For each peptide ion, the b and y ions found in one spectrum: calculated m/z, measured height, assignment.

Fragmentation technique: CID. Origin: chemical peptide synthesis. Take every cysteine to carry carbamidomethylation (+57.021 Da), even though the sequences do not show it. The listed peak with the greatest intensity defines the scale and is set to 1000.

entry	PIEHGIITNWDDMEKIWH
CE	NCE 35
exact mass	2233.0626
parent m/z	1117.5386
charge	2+
m/z	RA	Ion
340.187	20	b3
342.156	80	y2
455.240	20	y3
477.246	30	b4
534.267	60	b5
583.335	110	y4
647.351	160	b6
712.378	20	y5
760.435	300	b7
761.853	40	b13^2
826.375	90	b14^2
843.418	220	y6
861.483	130	b8
879.419	110	y14^2
890.422	80	b15^2
946.964	230	b16^2
947.949	350	y15^2
958.445	190	y7
975.526	190	b9
1012.470	120	y16^2
1040.004	1000	b17^2
1069.012	120	y17^2
1073.472	920	y8
1161.605	120	b10
1259.551	120	y9
1276.632	280	b11
1373.594	140	y10
1391.659	230	b12
1474.642	280	y11
1522.699	90	b13
1587.726	250	y12
1651.742	220	b14
1700.810	50	y13
1757.832	130	y14
1779.837	60	b15
1892.921	120	b16
1894.891	40	y15
END

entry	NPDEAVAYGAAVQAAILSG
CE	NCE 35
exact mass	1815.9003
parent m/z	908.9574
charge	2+
m/z	RA	Ion
327.130	16	b3
389.239	32	y4
456.173	64	b4
460.277	32	y5
527.210	79	b5
531.314	32	y6
626.278	413	b6
659.372	270	y7
697.315	254	b7
758.441	238	y8
829.478	667	y9
860.378	746	b8
900.515	48	y10
917.400	79	b9
957.536	556	y11
988.437	1000	b10
1059.474	302	b11
1120.600	270	y12
1158.543	397	b12
1191.637	429	y13
1286.601	79	b13
1290.705	48	y14
1357.638	48	b14
1361.742	32	y15
1428.675	143	b15
1490.785	16	y16
1541.759	254	b16
END

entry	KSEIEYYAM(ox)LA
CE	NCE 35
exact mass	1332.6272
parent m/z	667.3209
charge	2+
m/z	RA	Ion
203.139	40	y2
350.174	40	y3
421.212	90	y4
458.261	80	b4
566.255	360	b9^2
584.275	110	y5
587.304	130	b5
622.797	1000	b10^2
747.338	100	y6
750.367	150	b6
876.381	50	y7
913.430	210	b7
984.467	110	b8
1131.503	400	b9
END

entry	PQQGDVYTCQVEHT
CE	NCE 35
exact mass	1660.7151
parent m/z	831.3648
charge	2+
m/z	RA	Ion
257.124	70	y2
354.177	190	b3
386.167	80	y3
411.199	80	b4
485.235	110	y4
519.221	20	y8^2
526.226	540	b5
613.294	100	y5
625.294	220	b6
626.269	80	y10^2
654.780	40	y11^2
718.809	130	y12^2
771.836	510	b13^2
773.325	480	y6
782.838	80	y13^2
788.357	300	b7
874.372	610	y7
889.405	80	b8
1037.436	1000	y8
1049.436	50	b9
1136.504	610	y9
1177.494	110	b10
1251.531	100	y10
1276.563	150	b11
1308.552	410	y11
1405.605	240	b12
1436.611	330	y12
END

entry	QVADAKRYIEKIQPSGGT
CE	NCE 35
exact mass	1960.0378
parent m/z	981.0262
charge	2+
m/z	RA	Ion
299.171	23	b3
414.198	47	b4
418.193	721	y5
485.235	47	b5
515.282	23	y10^2
523.293	47	b9^2
546.252	512	y6
587.814	23	b10^2
613.330	23	b6
659.336	93	y7
674.865	47	y12^2
708.404	70	b12^2
738.912	47	y13^2
769.432	163	b7
772.433	744	b13^2
774.431	1000	y14^2
787.431	512	y8
820.960	70	b14^2
831.944	186	y15^2
864.476	302	b15^2
867.463	140	y16^2
892.986	116	b16^2
916.473	512	y9
916.997	209	y17^2
921.497	604	b17^2
932.495	186	b8
1029.557	93	y10
1045.579	256	b9
1174.621	419	b10
1192.621	256	y11
1302.716	279	b11
1348.722	140	y12
1415.801	954	b12
1476.817	47	y13
1543.859	954	b13
1547.854	140	y14
1733.918	23	y16
END

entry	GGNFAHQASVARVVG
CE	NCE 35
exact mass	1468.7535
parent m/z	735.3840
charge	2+
m/z	RA	Ion
356.662	20	b7^2
376.162	10	b4
430.277	90	y4
447.199	20	b5
485.230	20	b10^2
501.314	120	y5
512.288	100	y10^2
547.807	30	y11^2
584.258	180	b6
598.800	390	b12^2
600.383	70	y6
621.341	60	y12^2
648.334	400	b13^2
678.363	60	y13^2
687.415	210	y7
697.868	1000	b14^2
706.873	40	y14^2
712.316	180	b7
758.452	310	y8
783.353	110	b8
870.385	50	b9
886.510	260	y9
969.454	60	b10
1023.569	290	y10
1040.491	60	b11
1094.607	110	y11
1196.592	10	b12
END

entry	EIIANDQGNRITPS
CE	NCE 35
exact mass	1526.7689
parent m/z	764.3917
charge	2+
m/z	RA	Ion
243.134	10	b2
304.150	110	y3
356.218	20	b3
417.234	10	y4
427.255	20	b4
541.298	20	b5
556.278	40	b10^2
573.336	40	y5
586.786	20	y11^2
612.820	60	b11^2
643.328	90	y12^2
656.325	40	b6
663.344	560	b12^2
687.378	10	y6
711.870	40	b13^2
744.400	50	y7
784.384	10	b7
872.458	50	y8
955.448	20	b9
987.485	50	y9
1101.528	80	y10
1111.549	80	b10
1172.565	80	y11
1224.633	280	b11
1285.650	10	y12
1325.681	1000	b12
END

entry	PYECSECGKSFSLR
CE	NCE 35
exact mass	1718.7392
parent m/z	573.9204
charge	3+
m/z	RA	Ion
175.119	20	y1
261.123	80	b2
369.219	20	y6^2
375.235	40	y3
390.166	40	b3
477.745	140	y8^2
522.303	60	y4
542.266	140	y9^2
550.197	80	b4
556.213	290	b9^2
585.782	70	y10^2
599.729	70	b10^2
609.336	170	y5
637.229	20	b5
665.798	360	y11^2
673.263	10	b11^2
716.779	40	b12^2
730.319	1000	y12^2
737.430	30	y6
766.271	80	b6
773.321	30	b13^2
794.452	60	y7
811.851	750	y13^2
954.483	20	y8
983.323	10	b8
END

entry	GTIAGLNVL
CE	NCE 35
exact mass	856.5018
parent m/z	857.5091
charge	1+
m/z	RA	Ion
513.303	80	b6
515.319	20	y5
586.356	140	y6
627.346	110	b7
699.440	50	y7
726.414	1000	b8
END

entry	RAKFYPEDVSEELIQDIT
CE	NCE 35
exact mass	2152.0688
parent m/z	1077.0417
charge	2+
m/z	RA	Ion
356.240	20	b3
476.235	30	y4
503.309	30	b4
589.319	10	y5
666.372	200	b5
702.403	20	y6
726.344	50	b12^2
763.425	10	b6
782.886	170	b13^2
831.446	30	y7
839.428	120	b14^2
892.468	90	b7
903.457	180	b15^2
960.488	20	y8
960.971	1000	b16^2
963.473	20	y16^2
1007.495	370	b8
1017.513	890	b17^2
1047.520	20	y9
1106.563	170	b9
1146.589	30	y10
1193.595	30	b10
1322.638	110	b11
1451.680	130	b12
1487.711	80	y13
1564.764	130	b13
1650.775	30	y14
1677.848	240	b14
1925.938	10	y16
END

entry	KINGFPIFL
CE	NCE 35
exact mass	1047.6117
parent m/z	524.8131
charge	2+
m/z	RA	Ion
242.186	10	b2
279.170	600	y2
356.229	30	b3
385.732	20	b7^2
413.251	20	b4
459.266	690	b8^2
489.307	620	y4
560.319	610	b5
636.376	20	y5
657.372	20	b6
693.397	40	y6
770.456	1000	b7
807.440	30	y7
917.524	510	b8
END